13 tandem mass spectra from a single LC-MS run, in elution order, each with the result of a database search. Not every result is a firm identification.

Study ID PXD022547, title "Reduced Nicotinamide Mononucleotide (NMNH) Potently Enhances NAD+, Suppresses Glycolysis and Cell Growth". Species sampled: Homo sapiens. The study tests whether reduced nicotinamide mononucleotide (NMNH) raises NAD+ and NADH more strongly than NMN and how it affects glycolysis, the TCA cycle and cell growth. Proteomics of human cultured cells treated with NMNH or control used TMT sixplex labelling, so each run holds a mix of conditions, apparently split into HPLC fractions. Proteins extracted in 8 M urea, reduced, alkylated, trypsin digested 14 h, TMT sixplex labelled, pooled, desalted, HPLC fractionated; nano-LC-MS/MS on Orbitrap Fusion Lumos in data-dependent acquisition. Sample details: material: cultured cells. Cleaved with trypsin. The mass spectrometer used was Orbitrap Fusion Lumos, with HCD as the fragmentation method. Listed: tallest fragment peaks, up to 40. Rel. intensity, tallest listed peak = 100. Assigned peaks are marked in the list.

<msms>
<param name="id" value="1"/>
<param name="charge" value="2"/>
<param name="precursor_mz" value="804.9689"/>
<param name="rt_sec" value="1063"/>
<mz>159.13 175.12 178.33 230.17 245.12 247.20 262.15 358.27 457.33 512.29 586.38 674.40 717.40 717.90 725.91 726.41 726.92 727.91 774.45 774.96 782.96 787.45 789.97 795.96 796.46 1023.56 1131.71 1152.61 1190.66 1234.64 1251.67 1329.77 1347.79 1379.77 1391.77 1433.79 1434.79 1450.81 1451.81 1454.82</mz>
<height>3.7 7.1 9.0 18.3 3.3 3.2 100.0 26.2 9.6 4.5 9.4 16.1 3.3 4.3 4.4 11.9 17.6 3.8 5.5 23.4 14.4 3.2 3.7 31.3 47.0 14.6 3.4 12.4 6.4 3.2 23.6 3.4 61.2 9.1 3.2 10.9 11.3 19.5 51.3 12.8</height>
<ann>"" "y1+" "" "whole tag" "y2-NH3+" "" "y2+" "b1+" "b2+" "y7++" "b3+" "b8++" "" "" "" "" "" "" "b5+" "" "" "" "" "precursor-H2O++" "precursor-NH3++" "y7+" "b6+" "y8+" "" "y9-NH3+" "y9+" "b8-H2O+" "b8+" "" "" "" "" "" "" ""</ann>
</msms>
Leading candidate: (+229.16)-KVESTK(+229.16)TDSR (good)
Molecular formula: C62[13C]8H123N17[15N]2O23 | Intensity explained: 63% | Protein: Peptidyl-prolyl cis-trans isomerase B (PPIB, P23284)

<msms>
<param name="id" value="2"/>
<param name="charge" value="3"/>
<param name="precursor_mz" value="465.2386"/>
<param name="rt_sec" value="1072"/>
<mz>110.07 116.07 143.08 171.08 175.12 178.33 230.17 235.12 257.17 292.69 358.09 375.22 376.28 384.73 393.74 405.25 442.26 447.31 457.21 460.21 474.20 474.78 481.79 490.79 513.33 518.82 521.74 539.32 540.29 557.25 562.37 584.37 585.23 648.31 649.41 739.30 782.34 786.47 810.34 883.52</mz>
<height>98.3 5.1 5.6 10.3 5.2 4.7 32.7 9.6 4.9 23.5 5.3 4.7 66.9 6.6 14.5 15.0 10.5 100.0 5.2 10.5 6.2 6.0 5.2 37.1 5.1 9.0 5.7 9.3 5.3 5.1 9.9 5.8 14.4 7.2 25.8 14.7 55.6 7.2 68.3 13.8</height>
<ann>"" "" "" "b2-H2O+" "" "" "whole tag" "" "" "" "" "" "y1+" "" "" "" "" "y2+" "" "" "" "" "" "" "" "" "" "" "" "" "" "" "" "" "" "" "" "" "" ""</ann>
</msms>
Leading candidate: STLVC(+57.02)PEC(+57.02)AK(+229.16) (tentative)

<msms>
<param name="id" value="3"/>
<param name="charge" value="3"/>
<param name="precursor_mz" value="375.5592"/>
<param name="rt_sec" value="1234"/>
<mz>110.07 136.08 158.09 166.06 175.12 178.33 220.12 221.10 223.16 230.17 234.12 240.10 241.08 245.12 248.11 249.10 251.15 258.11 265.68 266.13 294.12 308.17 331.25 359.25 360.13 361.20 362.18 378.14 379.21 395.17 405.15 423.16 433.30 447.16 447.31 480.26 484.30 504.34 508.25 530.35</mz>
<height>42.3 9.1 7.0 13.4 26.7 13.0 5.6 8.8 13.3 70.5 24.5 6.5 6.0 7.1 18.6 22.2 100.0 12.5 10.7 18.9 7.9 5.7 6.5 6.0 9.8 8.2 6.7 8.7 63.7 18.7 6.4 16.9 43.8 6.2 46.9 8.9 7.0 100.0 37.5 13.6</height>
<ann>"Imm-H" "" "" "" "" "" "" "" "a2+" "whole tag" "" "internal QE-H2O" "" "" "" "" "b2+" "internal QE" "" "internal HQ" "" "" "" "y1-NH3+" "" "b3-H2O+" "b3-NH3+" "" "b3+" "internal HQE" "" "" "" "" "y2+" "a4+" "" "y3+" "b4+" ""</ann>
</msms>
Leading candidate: LHQELGAK(+229.16) (firm)
Molecular formula: C47[13C]4H86N13[15N]O14 | Intensity explained: 65% | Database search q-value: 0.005 | Protein: Glycogen debranching enzyme (AGL, P35573)

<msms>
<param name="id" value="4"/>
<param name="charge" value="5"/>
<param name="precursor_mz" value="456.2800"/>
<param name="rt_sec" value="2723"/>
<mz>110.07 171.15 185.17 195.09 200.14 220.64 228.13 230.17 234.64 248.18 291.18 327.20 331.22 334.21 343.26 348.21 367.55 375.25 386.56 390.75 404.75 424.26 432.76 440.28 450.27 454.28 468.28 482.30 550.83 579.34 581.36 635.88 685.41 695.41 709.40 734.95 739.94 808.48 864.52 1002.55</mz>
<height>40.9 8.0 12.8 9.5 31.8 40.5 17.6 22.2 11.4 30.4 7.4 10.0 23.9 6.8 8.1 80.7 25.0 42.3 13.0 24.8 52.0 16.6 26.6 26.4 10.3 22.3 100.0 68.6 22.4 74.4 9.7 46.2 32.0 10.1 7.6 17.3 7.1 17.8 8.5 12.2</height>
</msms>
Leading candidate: no reliable match

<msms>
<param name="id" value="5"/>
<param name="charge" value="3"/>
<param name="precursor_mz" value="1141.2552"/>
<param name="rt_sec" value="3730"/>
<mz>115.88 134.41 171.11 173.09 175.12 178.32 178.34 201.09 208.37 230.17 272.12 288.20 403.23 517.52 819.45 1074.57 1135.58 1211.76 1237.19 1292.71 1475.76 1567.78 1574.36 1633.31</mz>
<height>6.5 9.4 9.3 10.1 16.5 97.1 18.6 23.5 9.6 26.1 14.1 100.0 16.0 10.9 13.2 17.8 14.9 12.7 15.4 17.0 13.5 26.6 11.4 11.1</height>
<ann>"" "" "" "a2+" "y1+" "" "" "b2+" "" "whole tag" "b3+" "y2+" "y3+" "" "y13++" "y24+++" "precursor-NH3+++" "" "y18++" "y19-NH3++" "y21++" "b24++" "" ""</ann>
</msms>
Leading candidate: AEAEAWYQTK(+229.16)FETLQAQAGK(+229.16)HGDDLR (good)
Molecular formula: C146[13C]8H235N39[15N]2O47 | Intensity explained: 62% | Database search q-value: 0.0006 | Protein: Keratin, type II cytoskeletal 7 (KRT7, P08729)

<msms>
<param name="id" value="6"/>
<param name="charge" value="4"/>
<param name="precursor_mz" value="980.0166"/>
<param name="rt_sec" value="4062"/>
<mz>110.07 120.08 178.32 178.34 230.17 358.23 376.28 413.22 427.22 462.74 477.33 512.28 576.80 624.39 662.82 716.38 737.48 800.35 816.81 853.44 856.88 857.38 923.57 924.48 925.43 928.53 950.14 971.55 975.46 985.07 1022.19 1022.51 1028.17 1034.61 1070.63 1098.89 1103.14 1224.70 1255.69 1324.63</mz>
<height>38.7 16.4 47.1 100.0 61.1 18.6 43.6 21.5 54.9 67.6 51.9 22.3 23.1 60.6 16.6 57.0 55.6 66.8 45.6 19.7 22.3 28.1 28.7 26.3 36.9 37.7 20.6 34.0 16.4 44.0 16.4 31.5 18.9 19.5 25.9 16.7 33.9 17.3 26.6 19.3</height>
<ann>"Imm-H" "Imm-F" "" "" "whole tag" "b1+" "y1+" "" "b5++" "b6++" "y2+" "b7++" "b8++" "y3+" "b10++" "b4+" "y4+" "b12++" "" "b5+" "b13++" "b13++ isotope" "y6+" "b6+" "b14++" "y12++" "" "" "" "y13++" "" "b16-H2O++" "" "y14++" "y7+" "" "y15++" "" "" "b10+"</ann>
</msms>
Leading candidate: (+229.16)-QQTQ(+0.98)HAVEGDC(+57.02)DIHVLK(+229.16)QDGQFSVLFTK(+229.16) (tentative); else (+229.16)-QQ(+0.98)TQHAVEGDC(+57.02)DIHVLK(+229.16)QDGQFSVLFTK(+229.16) (speculative); else (+229.16)-Q(+0.98)QTQHAVEGDC(+57.02)DIHVLK(+229.16)QDGQFSVLFTK(+229.16) (speculative)
Same sequence; the site is what is uncertain.
Protein: Alpha-2-HS-glycoprotein (AHSG, P12763)

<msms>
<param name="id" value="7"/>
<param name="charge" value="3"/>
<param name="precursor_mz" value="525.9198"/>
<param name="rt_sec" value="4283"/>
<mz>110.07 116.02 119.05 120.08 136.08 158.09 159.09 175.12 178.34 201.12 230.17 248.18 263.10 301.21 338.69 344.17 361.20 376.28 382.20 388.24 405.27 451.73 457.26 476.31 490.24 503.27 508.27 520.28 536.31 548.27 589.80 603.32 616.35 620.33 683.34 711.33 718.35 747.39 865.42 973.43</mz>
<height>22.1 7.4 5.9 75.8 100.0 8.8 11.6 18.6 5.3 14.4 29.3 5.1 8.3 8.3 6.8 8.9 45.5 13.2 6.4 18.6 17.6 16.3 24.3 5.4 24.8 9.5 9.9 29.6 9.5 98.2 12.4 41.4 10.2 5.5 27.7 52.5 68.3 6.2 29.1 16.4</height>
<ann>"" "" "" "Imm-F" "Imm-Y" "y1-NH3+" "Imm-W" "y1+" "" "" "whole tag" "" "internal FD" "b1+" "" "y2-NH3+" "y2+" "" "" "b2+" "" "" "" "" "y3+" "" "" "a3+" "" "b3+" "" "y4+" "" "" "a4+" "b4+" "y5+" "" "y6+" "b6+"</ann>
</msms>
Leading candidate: (+229.16)-ASC(+57.02)YFDIEWR (firm)
Molecular formula: C69[13C]4H103N16[15N]O20S | Intensity explained: 77% | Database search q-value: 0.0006 | Protein: Fascin (FSCN1, Q16658) | Specificity: one end was not made by the enzyme

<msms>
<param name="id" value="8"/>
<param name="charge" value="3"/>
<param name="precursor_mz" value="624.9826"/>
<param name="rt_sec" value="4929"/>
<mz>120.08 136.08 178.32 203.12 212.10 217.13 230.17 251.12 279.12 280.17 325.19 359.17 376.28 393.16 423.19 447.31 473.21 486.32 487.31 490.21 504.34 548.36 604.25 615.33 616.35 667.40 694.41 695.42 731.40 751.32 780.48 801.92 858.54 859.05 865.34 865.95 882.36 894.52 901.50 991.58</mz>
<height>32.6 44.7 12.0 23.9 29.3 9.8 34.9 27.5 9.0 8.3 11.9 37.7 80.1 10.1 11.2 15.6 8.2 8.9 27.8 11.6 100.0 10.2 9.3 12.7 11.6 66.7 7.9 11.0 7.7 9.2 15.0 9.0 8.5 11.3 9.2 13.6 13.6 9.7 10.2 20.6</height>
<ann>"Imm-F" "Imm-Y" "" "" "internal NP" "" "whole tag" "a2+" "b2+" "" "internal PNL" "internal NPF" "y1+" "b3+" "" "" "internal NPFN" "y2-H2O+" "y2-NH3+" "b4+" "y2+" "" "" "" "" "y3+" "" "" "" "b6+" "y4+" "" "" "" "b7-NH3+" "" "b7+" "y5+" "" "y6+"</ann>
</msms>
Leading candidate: FMNPFNMPNLYQK(+229.16) (firm)
Molecular formula: C84[13C]4H130N19[15N]O21S2 | Intensity explained: 75% | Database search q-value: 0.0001 | Protein: Stress-induced-phosphoprotein 1 (STIP1, P31948)

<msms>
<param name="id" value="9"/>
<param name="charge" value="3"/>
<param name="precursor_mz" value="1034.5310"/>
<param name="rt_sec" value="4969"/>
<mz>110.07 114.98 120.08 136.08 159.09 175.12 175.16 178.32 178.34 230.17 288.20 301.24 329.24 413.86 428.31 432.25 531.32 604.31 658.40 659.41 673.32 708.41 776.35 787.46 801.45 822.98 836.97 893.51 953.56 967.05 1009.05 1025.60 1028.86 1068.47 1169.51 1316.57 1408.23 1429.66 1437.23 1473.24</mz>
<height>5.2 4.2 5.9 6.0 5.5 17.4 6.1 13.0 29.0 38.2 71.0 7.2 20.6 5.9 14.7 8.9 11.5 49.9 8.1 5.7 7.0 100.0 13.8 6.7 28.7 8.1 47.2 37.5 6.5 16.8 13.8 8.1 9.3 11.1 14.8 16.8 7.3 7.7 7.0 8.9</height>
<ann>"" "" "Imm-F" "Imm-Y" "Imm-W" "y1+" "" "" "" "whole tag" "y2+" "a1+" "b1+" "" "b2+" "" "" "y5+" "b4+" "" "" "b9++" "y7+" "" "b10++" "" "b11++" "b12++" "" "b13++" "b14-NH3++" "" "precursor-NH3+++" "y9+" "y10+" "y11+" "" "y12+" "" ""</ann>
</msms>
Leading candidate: (+229.16)-VVTEK(+229.16)SPTDWALFTYEGN(+0.98)SNDIR (firm)
Molecular formula: C133[13C]8H215N31[15N]2O45 | Intensity explained: 79% | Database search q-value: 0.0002 | Protein: Drebrin-like protein (DBNL, Q9UJU6)

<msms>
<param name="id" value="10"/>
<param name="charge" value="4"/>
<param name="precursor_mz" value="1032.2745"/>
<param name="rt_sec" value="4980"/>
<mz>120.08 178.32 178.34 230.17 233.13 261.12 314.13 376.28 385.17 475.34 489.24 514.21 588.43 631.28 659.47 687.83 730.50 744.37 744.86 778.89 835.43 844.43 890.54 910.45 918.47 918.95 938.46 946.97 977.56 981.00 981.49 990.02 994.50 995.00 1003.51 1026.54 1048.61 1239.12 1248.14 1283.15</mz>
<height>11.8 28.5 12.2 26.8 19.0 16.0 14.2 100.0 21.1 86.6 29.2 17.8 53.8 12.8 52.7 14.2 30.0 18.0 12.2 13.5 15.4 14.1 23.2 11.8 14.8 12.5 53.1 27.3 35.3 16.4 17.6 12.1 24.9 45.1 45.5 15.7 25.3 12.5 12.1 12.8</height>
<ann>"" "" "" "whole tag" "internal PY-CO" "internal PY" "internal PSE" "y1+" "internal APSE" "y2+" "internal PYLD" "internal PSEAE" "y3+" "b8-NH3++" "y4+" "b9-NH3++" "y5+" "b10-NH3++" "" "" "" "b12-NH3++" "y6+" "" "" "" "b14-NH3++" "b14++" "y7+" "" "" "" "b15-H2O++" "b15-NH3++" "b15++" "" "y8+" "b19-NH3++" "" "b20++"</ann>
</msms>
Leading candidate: QHNDEC(+57.02)K(+229.16)HLLSLMGIPYLDAPSEAEASC(+57.02)AALVK(+229.16) (good)
Molecular formula: C173[13C]8H291N45[15N]2O56S3 | Intensity explained: 80% | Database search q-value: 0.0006 | Protein: Flap endonuclease 1 (FEN1, P39748)

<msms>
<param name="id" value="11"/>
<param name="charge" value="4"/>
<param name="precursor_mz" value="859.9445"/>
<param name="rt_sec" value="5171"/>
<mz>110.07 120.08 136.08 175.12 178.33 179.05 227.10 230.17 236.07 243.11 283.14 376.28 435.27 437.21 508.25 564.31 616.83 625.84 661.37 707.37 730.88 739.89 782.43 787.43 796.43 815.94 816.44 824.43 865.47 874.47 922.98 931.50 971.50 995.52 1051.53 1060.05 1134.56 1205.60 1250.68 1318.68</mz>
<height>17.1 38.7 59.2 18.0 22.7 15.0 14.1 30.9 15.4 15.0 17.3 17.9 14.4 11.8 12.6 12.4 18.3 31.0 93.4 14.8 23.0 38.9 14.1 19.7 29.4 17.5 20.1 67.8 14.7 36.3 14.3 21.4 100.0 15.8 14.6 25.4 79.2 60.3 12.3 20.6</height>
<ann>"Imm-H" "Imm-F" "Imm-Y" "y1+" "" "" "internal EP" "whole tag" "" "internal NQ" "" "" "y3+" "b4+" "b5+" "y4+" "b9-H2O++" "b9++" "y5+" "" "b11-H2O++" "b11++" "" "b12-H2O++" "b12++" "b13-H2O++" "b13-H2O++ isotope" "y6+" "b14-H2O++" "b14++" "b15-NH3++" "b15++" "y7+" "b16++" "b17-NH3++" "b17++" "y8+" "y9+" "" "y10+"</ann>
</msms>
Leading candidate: EGIHAQQK(+229.16)EPMIGVNQELAYFYPELFR (firm)
Molecular formula: C155[13C]4H239N38[15N]O44S | Intensity explained: 89% | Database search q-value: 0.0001 | Protein: Alpha-S1-casein (CSN1S1, P02662)

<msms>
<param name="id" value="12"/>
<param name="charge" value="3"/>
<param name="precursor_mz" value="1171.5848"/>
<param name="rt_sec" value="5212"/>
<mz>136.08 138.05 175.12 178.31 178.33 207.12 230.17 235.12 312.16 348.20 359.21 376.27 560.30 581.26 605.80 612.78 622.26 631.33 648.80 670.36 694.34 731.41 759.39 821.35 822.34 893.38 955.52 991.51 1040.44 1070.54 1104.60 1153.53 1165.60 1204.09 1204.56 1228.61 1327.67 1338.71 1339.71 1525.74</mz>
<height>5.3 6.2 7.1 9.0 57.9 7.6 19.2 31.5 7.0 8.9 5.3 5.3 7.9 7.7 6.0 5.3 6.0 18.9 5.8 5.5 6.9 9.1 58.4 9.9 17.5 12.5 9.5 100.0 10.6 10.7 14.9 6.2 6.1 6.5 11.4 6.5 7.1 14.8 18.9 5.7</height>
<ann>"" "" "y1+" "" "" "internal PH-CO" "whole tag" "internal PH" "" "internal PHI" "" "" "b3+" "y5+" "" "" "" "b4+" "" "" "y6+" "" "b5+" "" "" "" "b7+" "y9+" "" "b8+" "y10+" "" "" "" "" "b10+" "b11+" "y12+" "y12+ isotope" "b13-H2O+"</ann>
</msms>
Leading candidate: (+229.16)-GSWAQPVDTGVSEASLGDGEPHIPSLLSMSTR isolated at M+2 (good)
Molecular formula: C148[13C]4H241N40[15N]O52S | Intensity explained: 63% | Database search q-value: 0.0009 | Protein: Constitutive coactivator of PPAR-gamma-like protein 2 (FAM120C, Q9NX05)

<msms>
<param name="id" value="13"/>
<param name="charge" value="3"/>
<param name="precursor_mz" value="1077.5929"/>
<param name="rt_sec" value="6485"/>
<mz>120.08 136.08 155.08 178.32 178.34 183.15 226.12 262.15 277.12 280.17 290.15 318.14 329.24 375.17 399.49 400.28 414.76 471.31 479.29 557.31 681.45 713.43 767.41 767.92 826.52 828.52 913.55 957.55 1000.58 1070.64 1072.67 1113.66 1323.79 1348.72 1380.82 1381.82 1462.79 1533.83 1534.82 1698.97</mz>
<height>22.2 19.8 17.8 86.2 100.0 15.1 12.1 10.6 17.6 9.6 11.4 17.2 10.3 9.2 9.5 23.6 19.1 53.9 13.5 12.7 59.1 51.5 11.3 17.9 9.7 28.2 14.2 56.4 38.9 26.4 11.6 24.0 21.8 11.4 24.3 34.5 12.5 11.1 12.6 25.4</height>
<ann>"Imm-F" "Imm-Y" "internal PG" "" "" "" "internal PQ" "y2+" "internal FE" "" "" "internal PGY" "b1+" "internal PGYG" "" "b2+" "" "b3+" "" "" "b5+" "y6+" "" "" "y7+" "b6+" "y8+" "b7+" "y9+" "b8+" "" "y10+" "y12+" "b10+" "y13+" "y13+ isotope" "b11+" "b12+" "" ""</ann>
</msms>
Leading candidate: (+229.16)-VAAPLFELYDNAPGYGPIISSLPQLLSR (firm)
Molecular formula: C148[13C]4H237N34[15N]O42 | Intensity explained: 64% | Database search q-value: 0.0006 | Protein: Cleavage and polyadenylation specificity factor subunit 5 (NUDT21, O43809) | Specificity: one end was not made by the enzyme